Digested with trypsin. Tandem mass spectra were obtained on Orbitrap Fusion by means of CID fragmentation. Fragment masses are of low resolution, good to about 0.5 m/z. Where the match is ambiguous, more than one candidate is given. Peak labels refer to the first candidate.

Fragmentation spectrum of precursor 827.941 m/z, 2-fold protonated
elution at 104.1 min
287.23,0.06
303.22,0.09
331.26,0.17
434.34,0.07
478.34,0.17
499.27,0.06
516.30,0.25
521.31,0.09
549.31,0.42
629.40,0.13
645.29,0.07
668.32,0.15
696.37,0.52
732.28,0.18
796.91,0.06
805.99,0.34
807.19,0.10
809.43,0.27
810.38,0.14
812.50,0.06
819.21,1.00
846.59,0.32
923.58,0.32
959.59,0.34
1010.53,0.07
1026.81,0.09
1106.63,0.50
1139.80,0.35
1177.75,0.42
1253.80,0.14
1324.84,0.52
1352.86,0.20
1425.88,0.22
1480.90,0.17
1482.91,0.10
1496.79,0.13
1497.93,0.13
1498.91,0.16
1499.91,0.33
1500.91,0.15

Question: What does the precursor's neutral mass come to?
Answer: First m/z − 1.00728, then × 2: 1653.867 Da.

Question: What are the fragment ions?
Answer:
819.21	prec-H2O^2
1324.84	y11
696.37	b4
1106.63	y9
1177.75	y10
549.31	b3
1139.80	b8
959.59	y8
846.59	y7
923.58	b6
809.43	b5
516.30	y4
1352.86	b10
732.28	y6
1480.90	b11
478.34	b2
331.26	b1
668.32	a4
1253.80	b9
810.38	b5 isotope
521.31	a3
303.22	y2 or a1
645.29	y5
1010.53	b7
499.27	y4-NH3

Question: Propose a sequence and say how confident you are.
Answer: (tmt)-TFAFLNSENVQR
Confidence: almost certain, 99%

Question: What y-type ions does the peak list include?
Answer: y4, y5, y6, y7, y8, y9, y10 and y11.